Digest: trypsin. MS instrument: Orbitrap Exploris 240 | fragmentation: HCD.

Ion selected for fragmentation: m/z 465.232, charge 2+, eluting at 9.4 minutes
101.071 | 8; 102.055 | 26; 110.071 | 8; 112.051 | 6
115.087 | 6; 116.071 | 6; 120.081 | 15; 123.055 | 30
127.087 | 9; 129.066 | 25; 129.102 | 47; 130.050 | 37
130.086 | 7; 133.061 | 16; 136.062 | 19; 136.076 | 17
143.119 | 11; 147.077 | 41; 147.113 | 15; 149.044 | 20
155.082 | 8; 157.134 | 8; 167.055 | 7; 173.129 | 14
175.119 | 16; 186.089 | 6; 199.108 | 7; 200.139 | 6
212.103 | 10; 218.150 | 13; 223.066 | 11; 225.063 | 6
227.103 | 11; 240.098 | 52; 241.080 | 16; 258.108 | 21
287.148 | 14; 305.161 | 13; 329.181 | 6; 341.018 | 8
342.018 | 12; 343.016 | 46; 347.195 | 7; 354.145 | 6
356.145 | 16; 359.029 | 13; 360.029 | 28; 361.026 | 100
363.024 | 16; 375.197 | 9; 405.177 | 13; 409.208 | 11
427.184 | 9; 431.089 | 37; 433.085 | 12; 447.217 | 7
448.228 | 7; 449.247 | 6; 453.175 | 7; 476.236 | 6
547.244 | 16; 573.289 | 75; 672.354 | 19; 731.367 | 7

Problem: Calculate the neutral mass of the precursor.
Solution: Multiplying (m/z − 1.00728) by 2 gives a neutral mass of 928.449 Da.

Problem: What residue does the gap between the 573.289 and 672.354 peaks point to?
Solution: The step is 99.065; valine (V) has residue mass 99.068 and matches it.

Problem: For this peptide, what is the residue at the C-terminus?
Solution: K, lysine.

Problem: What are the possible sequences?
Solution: EQVPEEAK [99%]

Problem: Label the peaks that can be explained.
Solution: y1 (147.113) | y2 (218.150) | y3 (347.195) | y4 (476.236) | y5 (573.289) | y5++ (287.148) | y6 (672.354) | b2 (258.108) | y1-H2O (129.102) | y1-NH3 (130.086) | y2-H2O (200.139) | b2-H2O (240.098) | b2-NH3 (241.080) | a1 (102.055) | a3 (329.181) | PEE internal (356.145) | PEEA internal (427.184) | imm Q (101.071)

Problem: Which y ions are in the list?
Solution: y1, y2, y3, y4, y5 and y6.